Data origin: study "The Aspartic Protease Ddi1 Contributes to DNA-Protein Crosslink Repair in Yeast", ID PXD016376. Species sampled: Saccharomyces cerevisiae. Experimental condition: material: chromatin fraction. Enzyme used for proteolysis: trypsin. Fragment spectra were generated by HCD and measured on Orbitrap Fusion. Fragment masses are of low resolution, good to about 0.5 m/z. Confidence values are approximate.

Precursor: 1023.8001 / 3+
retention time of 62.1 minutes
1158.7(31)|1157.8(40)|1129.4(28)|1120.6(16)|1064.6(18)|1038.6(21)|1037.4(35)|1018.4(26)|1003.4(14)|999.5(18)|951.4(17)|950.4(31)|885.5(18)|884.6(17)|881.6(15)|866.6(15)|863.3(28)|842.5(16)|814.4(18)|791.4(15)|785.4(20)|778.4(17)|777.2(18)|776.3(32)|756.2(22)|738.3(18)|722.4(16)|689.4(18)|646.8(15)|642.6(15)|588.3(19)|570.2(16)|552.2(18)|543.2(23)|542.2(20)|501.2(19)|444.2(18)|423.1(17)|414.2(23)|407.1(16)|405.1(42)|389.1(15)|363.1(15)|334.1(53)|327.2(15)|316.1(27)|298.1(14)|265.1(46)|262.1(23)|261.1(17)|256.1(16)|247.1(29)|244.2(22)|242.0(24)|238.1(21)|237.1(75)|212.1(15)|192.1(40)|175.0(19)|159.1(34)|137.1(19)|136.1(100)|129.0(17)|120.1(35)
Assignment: YTSAFWGENFVHELYSTSSSSTSSSATK[Label:13C(6)15N(2)] (0.99)
Calculated mass: 3068.3767 Da; Precursor mass error: +0.6 ppm; Bonds covered: 15 of 27; Protein match: Alpha,alpha-trehalose-phosphate synthase [UDP-forming] 56 kDa subunit (TPS1, Q00764); Residues: 467-494; Residues the ladder does not order: Y1-T2, S3-A4, F5-W6, G7-E8, N9-V11, H12-T17, T27-K28
Labelled peaks:
immonium F 120.1
immonium Y 136.1
immonium W 159.1
a2 237.1
b2-H2O 247.1
y2 256.1
b2 265.1
y3 327.2
b3-H2O 334.1
b4-H2O 405.1
y4 414.2
b4 423.1
y5 501.2
b5-H2O 552.2
b5 or y6-H2O 570.2
y6 588.3
y7 689.4
b6-H2O 738.3
b6 756.2
y8 776.3
y8 isotope 777.2
y9 863.3
y17++ 884.6
y10 950.4
y10 isotope 951.4
y11 1037.4
y11 isotope 1038.6
y20++ 1064.6
y22++ 1157.8